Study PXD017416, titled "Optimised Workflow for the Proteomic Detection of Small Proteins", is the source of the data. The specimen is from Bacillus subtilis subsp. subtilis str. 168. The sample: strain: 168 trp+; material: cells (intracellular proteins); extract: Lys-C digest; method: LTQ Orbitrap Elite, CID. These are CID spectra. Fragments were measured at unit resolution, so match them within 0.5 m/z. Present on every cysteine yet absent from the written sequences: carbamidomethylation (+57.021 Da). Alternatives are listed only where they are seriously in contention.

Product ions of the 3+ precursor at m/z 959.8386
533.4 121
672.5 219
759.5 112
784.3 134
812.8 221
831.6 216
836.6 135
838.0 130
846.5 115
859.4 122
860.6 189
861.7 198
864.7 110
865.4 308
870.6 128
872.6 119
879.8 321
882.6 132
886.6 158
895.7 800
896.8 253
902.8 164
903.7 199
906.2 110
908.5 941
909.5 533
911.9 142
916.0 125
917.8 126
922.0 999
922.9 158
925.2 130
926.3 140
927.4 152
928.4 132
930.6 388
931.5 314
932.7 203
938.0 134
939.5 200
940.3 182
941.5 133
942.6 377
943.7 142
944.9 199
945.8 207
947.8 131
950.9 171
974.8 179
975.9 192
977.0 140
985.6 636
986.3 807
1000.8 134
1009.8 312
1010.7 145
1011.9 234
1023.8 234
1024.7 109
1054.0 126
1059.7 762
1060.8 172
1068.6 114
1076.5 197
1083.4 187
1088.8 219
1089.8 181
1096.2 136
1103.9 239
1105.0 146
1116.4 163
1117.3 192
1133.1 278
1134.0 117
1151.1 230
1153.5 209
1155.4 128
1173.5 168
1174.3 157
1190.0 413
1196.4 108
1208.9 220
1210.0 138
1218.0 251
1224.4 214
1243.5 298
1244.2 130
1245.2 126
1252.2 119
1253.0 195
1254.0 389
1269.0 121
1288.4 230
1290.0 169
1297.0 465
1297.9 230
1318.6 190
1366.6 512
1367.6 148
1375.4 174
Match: DGISAEVVDLRTVSPLDIDTIIASVEK, carrying a sodium ion in place of a proton (+21.982 Da) at an undetermined site
Posterior probability: 0.90
From protein: Pyruvate dehydrogenase E1 component subunit beta (pdhB, P21882); Position in protein: 227-253; Organism: Bacillus subtilis; Precursor neutral mass: 2876.494 Da
Peak annotations:
- b17^2, 895.7
- b26^2, 1366.6
- y24^2, 1297.0
- b19^2, 1009.8
- y22^2, 1218.0
- y20^2, 1103.9
- y10, 1088.8
- y8, 860.6
- y10 M+1, 1089.8
- y19^2, 1054.0
- y5, 533.4
- b24^2, 1252.2
- y7, 759.5